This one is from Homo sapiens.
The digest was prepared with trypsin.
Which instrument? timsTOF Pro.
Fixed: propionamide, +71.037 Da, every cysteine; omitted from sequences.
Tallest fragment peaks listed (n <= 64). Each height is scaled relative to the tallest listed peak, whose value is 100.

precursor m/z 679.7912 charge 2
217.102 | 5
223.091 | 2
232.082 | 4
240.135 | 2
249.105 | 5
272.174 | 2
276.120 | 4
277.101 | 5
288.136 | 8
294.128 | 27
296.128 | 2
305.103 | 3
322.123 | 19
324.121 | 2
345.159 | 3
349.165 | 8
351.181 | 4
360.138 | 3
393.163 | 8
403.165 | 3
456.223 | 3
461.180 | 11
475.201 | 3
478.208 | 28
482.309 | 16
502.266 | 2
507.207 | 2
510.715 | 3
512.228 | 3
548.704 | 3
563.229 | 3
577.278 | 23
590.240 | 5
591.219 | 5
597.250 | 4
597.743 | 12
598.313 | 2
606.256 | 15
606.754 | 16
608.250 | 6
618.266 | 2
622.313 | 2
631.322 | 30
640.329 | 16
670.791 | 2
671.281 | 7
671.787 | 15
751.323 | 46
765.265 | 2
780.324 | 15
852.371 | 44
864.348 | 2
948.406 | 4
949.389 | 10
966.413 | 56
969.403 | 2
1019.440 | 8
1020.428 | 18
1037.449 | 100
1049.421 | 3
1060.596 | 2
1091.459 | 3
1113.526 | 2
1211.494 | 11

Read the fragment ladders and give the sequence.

The precursor ion at m/z 679.7912 carries charge 2+, so its neutral mass is 1357.568 Da.

In the y series, reading runs from the C-terminus and begins at water plus a proton (19.018):
y2 349.165: +330.147 = a gap that fits C(+71.04) + R (order open)
y3 478.208: +129.043 = E
y4 577.278: +99.070 = V
y5 751.323: +174.045 = C(+71.04)
y6 852.371: +101.048 = T
y7 966.413: +114.042 = N
y8 1037.449: +71.036 = A
y9 1211.494: +174.045 = C(+71.04)
MH+ - last y ion: 147.08 = F

b ladder, read from the N-terminal end, beginning with a proton (1.007):
b2 322.123: +321.116 = a gap that fits C(+71.04) + F (order open)
b3 393.163: +71.040 = A
b4 507.207: +114.044 = N
b5 608.250: +101.043 = T

What the steps support is FCANTCVE[330.147 Da]; they leave the rest open.

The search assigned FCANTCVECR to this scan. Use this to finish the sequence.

330.147 = C(pam)R (calculated 330.147)
Whole peptide: calculated 1357.558 Da, measured 1357.568.

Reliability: secure
Fragment annotation: y8 (1037.449), y7 (966.413), y5 (751.323), y6 (852.371), y3 (478.208), a2 (294.128), y4 (577.278), b2 (322.123), y8-NH3 (1020.428), y9++ iso1 (606.754), y9++ (606.256), y9-NH3++ (597.743), y3-NH3 (461.180), y9 (1211.494), y7-NH3 (949.389), y8-H2O (1019.440), y2 (349.165), b3 (393.163), b5 (608.250), b5-NH3 (591.219), b5-H2O (590.240), y7-H2O (948.406), y9-H2O++ (597.250), y7-NH3++ (475.201), internal CVE (403.165), y8-NH3++ (510.715), b6-NH3 (765.265), b4 (507.207)